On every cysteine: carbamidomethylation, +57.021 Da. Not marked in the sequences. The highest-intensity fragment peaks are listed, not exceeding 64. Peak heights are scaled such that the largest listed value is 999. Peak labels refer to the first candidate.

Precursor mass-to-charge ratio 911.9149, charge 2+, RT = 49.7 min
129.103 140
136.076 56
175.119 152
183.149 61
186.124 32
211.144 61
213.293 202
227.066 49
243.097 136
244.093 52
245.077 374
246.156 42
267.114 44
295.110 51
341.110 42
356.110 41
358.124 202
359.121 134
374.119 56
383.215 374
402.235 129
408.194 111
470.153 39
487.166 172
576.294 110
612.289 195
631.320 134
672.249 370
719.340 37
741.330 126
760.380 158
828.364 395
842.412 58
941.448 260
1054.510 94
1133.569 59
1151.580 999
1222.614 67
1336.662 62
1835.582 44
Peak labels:
* 1151.580 = y11
* 828.364 = y8
* 245.077 = int. ED
* 383.215 = y3
* 672.249 = b6
* 941.448 = y9
* 358.124 = b3
* 612.289 = y6
* 487.166 = b4
* 175.119 = y1
* 243.097 = b2
* 359.121 = int. DEN
* 741.330 = y7
* 576.294 = y11^2+
* 1222.614 = y12
* 1336.662 = y13
* 183.149 = int. PL-CO
* 211.144 = int. PL
* 1133.569 = y11-H2O
* 374.119 = int. EDE
* 244.093 = int. EN
* 227.066 = int. ED-H2O
* 246.156 = y2
* 341.110 = int. DEN-H2O
* 356.110 = int. EDE-H2O
Assignment: [+42.0106]-AEDENAPLLSEGGDHAR
Match confidence: 99%
Modifications: acetylation on the N-terminus
Calculated mass: 1821.8129 Da
Share of listed intensity explained: 78%
Bond coverage: 12 of 16
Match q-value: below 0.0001
From protein: DENN domain-containing protein 11 (DPMN_175885, A0A9D4E7F2)
Taxon: Dreissena polymorpha
Neutral mass: 1821.815 Da
Order not shown by the fragments: A1-E2, P7-L8, G12-D14

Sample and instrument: The sample originates from Dreissena polymorpha. Proteins were cut into peptides with trypsin. Spectra from Q Exactive HF.